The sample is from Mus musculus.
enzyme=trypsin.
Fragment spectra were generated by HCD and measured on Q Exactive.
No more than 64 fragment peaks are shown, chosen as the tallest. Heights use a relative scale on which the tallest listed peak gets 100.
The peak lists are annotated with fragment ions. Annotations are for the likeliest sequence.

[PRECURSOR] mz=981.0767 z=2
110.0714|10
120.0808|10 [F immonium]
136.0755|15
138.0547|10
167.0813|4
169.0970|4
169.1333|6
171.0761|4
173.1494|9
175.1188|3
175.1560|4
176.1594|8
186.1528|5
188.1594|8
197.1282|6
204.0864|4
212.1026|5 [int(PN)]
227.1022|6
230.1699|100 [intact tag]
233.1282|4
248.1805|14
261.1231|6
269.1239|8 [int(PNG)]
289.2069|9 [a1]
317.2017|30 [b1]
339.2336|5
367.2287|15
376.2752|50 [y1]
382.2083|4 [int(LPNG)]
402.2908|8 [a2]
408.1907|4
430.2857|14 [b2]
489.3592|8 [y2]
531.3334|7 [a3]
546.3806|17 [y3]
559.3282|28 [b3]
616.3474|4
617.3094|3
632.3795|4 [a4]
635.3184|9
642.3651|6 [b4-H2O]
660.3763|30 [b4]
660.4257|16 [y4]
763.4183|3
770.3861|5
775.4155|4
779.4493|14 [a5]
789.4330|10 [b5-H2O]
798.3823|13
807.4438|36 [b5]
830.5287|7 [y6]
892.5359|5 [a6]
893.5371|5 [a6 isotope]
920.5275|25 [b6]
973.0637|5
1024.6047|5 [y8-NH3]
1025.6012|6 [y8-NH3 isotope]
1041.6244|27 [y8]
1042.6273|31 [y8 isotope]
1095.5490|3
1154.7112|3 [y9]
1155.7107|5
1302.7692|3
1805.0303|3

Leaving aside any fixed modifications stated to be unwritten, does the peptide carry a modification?
Yes: a TMT 6/10/11-plex tag on the N-terminus and a TMT 6/10/11-plex tag on K14.

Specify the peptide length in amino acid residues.
It has 14 residues.

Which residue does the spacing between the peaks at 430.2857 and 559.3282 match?
The match is glutamate (E): gap 129.0425, residue mass 129.0426.

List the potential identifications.
(tmt)-SLETFLPNGINGIK(tmt), probability 0.99

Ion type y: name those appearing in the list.
y1, y2, y3, y4, y6, y8 and y9.